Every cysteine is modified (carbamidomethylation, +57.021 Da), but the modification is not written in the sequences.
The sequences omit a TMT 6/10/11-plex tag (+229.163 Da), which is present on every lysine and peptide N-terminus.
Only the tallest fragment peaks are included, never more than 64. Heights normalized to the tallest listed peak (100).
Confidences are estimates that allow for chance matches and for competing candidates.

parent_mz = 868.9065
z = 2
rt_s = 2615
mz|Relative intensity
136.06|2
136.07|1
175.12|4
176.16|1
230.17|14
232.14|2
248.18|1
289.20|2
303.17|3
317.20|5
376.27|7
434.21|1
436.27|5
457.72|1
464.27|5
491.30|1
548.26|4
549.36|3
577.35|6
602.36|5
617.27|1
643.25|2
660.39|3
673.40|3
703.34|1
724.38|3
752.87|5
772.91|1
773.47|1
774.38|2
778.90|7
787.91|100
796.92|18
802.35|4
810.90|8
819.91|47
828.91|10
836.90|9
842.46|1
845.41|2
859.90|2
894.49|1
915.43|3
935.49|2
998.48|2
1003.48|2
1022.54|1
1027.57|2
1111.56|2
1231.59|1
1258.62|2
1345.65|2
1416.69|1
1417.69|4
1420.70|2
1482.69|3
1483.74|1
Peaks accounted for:
| m/z | ion |
|---|---|
| 175.12 | y1 +R |
| 232.14 | y2 +G |
| 303.17 | y3 +A |
| 434.21 | y4 +M |
| 548.26 | y5 +N |
| 317.20 | b1 +S |
| 464.27 | b2 +F |
| 577.35 | b3 +L |
| 724.38 | b4 +M[+15.9949] |
| 894.49 | b6 +LG |
| 1022.54 | b7 +Q |
| 617.27 | y6-H3PO4 |
| 802.35 | y8-H3PO4 |
| 915.43 | y9-H3PO4 |
| 660.39 | b4-CH4SO |
| 773.47 | b5-CH4SO |
| 289.20 | a1 |
| 436.27 | a2 |
| 549.36 | a3 |
| 819.91 | parent-H3PO4²⁺ |
| 836.90 | parent-CH4SO²⁺ |
| 859.90 | parent-H2O²⁺ |
| 230.17 | whole tag |
Top candidate: SFLM[+15.9949]LGQS[+79.9663]NMAGR [near certain]
Theoretical neutral mass: 1735.7990 Da | Precursor error: -0.3 ppm | Explained intensity: 39% | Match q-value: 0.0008 | Source protein: Acetylxylan esterase related enzyme (CA_C0529, Q97LM8) | Taxon: Clostridium acetobutylicum | Observed mass: 1735.798 Da | Order taken from the database: L5-G6

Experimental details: Taxonomy: Clostridium acetobutylicum. Recorded for this sample: medium: P2 fermentation medium. The protein sample was treated with trypsin for digestion. The mass spectrometer used was Q Exactive, with HCD as the fragmentation method.